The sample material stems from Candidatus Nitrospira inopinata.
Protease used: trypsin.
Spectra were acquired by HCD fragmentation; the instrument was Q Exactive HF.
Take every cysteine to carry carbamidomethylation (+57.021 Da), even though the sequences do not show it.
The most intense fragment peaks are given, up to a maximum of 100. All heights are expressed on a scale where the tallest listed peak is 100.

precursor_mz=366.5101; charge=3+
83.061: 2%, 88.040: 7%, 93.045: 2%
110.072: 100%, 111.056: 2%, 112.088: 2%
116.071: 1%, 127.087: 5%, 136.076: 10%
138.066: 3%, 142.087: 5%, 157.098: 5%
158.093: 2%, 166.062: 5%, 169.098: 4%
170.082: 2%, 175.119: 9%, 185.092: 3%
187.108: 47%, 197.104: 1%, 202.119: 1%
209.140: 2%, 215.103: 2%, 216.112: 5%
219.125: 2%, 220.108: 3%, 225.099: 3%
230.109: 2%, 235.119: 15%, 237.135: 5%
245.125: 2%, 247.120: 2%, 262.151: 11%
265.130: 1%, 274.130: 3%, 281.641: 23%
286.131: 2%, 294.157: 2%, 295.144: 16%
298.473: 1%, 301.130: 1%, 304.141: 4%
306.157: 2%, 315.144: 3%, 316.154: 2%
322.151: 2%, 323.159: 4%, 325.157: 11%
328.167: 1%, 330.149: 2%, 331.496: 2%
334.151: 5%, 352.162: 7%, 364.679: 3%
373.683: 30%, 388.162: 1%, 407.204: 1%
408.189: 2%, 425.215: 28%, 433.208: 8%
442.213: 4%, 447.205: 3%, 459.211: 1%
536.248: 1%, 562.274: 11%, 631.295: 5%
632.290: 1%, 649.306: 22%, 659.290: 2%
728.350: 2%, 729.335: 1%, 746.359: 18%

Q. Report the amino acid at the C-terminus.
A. Arginine, i.e. R.

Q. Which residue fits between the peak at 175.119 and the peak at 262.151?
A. They sit 87.032 apart, and that matches serine (S) (residue mass 87.032).

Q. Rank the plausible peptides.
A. DVHPSHYSR (firm)

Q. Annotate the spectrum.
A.
88.040,a1
110.072,H immonium
112.088,R-NH3 immonium
136.076,Y immonium
157.098,int. PS-CO
158.093,y1-NH3
175.119,y1
185.092,int. PS
187.108,a2
197.104,int. SH-CO
209.140,int. VH-CO
215.103,b2
225.099,int. SH
235.119,int. HP
237.135,int. VH
245.125,y2-NH3
262.151,y2
281.641,y4^2+
295.144,y7^3+
301.130,int. HY
304.141,int. HPS-H2O
316.154,y5-H2O^2+
322.151,int. HPS
325.157,y5^2+
328.167,y8^3+
334.151,b3-H2O
352.162,b3
364.679,y6-H2O^2+
373.683,y6^2+
388.162,int. SHY
407.204,y3-H2O
408.189,y3-NH3
425.215,y3
433.208,y7-H2O^2+
442.213,y7^2+
459.211,int. HPSH
536.248,b5
562.274,y4
631.295,y5-H2O
649.306,y5
728.350,y6-H2O
729.335,y6-NH3
746.359,y6